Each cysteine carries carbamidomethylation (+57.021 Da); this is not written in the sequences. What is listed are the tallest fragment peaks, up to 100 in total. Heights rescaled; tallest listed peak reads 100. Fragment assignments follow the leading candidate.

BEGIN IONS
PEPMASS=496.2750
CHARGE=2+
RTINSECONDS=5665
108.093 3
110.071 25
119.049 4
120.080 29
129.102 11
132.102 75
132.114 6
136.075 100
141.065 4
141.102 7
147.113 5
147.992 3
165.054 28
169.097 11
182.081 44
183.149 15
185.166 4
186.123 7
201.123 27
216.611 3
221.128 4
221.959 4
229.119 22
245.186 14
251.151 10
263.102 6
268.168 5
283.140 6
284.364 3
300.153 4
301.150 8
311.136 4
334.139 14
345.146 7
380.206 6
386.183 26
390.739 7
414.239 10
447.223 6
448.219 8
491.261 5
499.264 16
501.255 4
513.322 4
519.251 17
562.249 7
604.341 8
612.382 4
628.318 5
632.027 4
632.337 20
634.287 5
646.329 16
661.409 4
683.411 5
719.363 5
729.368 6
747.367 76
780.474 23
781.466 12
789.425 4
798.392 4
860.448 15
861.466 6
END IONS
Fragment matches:
* 120.080 = imm(F)
* 132.102 = y1
* 169.097 = b2-NH3
* 186.123 = b2
* 245.186 = y2
* 283.140 = b3-H2O
* 300.153 = int(AID)
* 301.150 = b3
* 334.139 = int(DFA)
* 447.223 = int(DFAI)
* 448.219 = b4
* 491.261 = a5
* 519.251 = b5
* 604.341 = a6
* 632.337 = b6
* 747.367 = b7
* 860.448 = b8
Best hit: GKDFAIDII
Assignment confidence: almost certain
Modified residues: none | Matched intensity: 37% | Backbone bonds with an ion: 7 of 8 | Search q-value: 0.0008 | Cleavage: one end was not made by the enzyme | Order not fixed by the main ion series: G1-K2

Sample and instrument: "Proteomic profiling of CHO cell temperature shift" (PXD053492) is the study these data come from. Sampled organism(s): Cricetulus griseus. Experimental condition: strain: CHO-K1 (monoclonal antibody producing); material: cells; medium: SFM-II; treatment: 37 °C (no shift). The proteins were cleaved with trypsin. Fragmentation was carried out by HCD, with Orbitrap Eclipse as the instrument.